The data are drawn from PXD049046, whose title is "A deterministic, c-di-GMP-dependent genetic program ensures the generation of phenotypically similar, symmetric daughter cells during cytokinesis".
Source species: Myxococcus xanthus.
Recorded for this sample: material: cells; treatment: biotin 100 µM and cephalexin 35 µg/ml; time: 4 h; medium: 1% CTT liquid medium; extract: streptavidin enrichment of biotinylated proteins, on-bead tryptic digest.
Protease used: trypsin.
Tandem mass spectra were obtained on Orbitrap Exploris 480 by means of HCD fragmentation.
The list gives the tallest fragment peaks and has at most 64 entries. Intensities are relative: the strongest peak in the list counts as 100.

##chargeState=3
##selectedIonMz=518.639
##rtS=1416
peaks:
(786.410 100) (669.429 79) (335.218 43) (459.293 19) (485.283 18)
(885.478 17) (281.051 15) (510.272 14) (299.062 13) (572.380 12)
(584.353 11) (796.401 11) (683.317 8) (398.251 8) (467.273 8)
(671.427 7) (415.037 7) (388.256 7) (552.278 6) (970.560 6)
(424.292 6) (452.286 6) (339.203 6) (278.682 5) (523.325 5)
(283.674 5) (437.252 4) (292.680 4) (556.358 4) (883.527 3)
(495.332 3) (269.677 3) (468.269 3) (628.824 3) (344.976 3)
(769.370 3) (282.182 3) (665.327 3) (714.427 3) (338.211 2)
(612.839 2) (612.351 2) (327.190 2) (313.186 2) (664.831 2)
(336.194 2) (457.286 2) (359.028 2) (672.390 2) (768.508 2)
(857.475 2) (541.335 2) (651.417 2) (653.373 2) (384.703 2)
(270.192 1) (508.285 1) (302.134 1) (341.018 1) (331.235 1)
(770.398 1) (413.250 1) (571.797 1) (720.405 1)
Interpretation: RLQSVSDVPLAGLAK
Chance of being right: 99%
Lower-ranked matches: none
Calculated mass: 1552.8937 Da; Matched intensity: 72%; Cleavages seen: 11 of 14; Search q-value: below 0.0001; Precursor neutral mass: 1552.895 Da
Labelled peaks: 270.192 b2 | 282.182 int(PLA) | 283.674 b5-H2O++ | 292.680 b5++ | 302.134 int(VSD) | 313.186 int(AGLA) | 327.190 b6-H2O++ | 331.235 y3 | 335.218 y7++ | 336.194 b6++ | 339.203 int(PLAG) | 384.703 b7-H2O++ | 388.256 y4 | 398.251 b3 | 452.286 int(PLAGL) | 457.286 a4 | 459.293 y5 | 467.273 b4-H2O | 485.283 b4 | 523.325 int(PLAGLA) | 556.358 a5 | 572.380 y6 | 584.353 b5 | 653.373 b6-H2O | 669.429 y7 | 786.410 b7 | 883.527 y9 | 885.478 b8 | 970.560 y10